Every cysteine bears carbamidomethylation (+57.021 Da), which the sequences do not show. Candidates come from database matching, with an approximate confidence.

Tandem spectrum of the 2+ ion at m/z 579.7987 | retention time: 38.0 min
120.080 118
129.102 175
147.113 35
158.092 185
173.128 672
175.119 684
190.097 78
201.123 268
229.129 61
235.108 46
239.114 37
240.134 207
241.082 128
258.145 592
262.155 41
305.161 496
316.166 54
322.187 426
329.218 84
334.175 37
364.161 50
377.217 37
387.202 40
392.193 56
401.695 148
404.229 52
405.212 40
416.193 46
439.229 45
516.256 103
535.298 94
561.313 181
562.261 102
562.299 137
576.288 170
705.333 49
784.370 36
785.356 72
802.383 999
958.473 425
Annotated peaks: y1 at 175.12; y3 at 439.23; y4 at 576.29; y5 at 705.33; y6 at 802.38; y6++ at 401.70; y8 at 958.47; b2 at 201.12; b3 at 258.15; y1-NH3 at 158.09; y6-H2O at 784.37; y6-NH3 at 785.36; b3-H2O at 240.13; a2 at 173.13; int. HT at 239.11; int. PEH at 364.16
Proposed peptide: TVGVPEHTYR 0.99
Formula: C51H79N15O16
Theoretical neutral mass: 1157.5829 Da
Bond coverage: 7 of 9
Protein match: Thy-1 membrane glycoprotein (THY1, P04216)
Species: Homo sapiens
Order taken from the database: T1-V2, T8-Y9

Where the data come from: The origin of the sample is Homo sapiens. Sample details: clinical group: histologically normal; time: fetal; material: brain; extract: basic reversed-phase peptide fractionation; method: basic reversed-phase fractionation, LTQ Orbitrap Elite; fraction: 15. Frag. method: HCD.